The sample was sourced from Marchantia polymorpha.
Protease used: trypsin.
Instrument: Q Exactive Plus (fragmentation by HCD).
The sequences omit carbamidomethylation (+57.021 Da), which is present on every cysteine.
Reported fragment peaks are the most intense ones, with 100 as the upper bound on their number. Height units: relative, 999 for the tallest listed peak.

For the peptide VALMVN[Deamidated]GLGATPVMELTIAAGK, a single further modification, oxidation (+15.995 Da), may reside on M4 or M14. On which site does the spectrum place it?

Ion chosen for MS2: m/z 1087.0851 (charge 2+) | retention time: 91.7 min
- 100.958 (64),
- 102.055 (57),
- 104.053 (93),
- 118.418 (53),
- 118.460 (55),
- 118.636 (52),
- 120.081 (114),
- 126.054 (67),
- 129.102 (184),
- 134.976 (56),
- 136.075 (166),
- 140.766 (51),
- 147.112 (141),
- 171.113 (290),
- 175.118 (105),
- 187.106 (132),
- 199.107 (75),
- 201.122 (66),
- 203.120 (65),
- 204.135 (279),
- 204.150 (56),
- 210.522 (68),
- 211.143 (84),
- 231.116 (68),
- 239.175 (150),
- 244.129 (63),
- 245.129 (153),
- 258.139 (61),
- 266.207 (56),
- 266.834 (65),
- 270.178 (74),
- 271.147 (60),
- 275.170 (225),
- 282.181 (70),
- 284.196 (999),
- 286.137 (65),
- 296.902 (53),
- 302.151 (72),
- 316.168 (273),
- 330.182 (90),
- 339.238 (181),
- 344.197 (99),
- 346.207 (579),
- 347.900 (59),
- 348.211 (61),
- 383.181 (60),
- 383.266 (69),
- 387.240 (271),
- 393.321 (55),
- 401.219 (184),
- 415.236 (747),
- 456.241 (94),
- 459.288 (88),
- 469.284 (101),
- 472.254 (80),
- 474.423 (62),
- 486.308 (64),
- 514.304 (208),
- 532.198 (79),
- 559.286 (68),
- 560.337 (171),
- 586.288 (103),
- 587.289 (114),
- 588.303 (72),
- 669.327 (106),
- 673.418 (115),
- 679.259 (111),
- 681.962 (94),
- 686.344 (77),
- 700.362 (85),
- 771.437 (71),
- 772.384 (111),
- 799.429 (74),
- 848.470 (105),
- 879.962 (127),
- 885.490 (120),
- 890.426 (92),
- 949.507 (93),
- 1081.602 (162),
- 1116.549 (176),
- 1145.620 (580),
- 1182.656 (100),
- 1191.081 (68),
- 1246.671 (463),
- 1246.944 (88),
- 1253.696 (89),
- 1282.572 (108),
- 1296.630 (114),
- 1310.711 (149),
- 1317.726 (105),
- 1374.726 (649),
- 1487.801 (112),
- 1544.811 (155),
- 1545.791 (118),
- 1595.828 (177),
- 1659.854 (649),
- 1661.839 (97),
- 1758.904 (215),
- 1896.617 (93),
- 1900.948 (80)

M14 carries the modification: VALMVN[Deamidated]GLGATPVM[Oxidation]ELTIAAGK. The fragment evidence, b_4 at 415.236, y_14 at 1374.726 and y_17 at 1659.854, agrees with M14 but not with M4.

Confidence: near certain, 98%
Labelled peaks:
102.055 → imm(E)
104.053 → imm(M)
129.102 → y_1-H2O
147.112 → y_1
171.113 → b_2
187.106 → y_2-NH3
199.107 → int. TP
203.120 → int. MV-CO
204.135 → y_2
231.116 → int. MV
245.129 → int. LM
275.170 → y_3
284.196 → b_3
286.137 → int. N[Deamidated]GL
316.168 → int. ALM
344.197 → int. LMV
346.207 → y_4
387.240 → a_4
415.236 → b_4
459.288 → y_5
486.308 → a_5
514.304 → b_5
560.337 → y_6
586.288 → int. PVM[Oxidation]EL
669.327 → b_7-NH3
673.418 → y_7
686.344 → b_7
771.437 → a_8
799.429 → b_8
879.962 → y_18++
949.507 → y_9
1145.620 → y_11
1246.671 → y_12
1317.726 → y_13
1374.726 → y_14
1487.801 → y_15
1544.811 → y_16
1595.828 → b_16-H2O
1659.854 → y_17
1758.904 → y_18